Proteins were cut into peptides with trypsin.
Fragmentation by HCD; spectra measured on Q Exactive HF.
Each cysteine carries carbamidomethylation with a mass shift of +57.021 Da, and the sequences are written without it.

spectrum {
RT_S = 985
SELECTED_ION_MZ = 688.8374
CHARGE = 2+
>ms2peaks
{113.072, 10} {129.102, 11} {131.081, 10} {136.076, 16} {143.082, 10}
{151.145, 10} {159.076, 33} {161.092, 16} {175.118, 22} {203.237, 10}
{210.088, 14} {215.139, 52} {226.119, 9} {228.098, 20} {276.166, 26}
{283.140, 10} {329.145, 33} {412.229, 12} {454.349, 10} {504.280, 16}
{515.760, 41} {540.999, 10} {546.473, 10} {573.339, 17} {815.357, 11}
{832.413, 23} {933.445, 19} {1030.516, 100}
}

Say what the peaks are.
- a2, 131.081
- b2, 159.076
- y1, 175.118
- b3-H2O, 228.098
- y2, 276.166
- b4-H2O, 329.145
- y4, 504.280
- y9 2+, 515.760
- y7, 832.413
- y9, 1030.516

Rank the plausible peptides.
1) GTSTPTNDVVETR: almost certain

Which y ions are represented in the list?
y1, y2, y4, y7 and y9.

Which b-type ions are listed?
b2.